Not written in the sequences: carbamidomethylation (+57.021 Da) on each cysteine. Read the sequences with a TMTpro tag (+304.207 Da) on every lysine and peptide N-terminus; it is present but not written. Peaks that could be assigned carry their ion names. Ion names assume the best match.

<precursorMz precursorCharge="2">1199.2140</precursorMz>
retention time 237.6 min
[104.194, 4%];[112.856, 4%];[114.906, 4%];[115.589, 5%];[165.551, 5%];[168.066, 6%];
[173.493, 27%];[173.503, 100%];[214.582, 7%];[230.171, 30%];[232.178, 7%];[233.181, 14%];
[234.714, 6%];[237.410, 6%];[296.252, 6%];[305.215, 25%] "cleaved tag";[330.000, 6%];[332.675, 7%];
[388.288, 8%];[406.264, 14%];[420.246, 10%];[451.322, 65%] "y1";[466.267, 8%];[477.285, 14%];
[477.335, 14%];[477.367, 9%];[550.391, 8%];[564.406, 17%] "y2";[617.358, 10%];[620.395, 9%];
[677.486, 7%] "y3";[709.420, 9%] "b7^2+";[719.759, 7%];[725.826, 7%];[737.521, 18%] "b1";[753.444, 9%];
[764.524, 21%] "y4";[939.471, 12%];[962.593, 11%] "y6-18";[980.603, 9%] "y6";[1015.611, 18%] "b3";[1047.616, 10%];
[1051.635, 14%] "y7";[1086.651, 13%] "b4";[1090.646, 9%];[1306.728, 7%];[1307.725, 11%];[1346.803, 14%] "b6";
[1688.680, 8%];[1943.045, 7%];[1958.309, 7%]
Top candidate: KYDAFLASESLIK
ID confidence: confident, 99%
Precursor error: -0.1 ppm
Explained intensity: 35%
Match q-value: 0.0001
Observed mass: 2396.413 Da
Order not fixed by the main ion series: Y2-D3, F5-L6, S8-E9

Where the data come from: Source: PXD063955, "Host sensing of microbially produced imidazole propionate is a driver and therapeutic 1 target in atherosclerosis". Species sampled: Mus musculus. Cleavage enzyme: trypsin. Data were collected with HCD fragmentation on Orbitrap Fusion.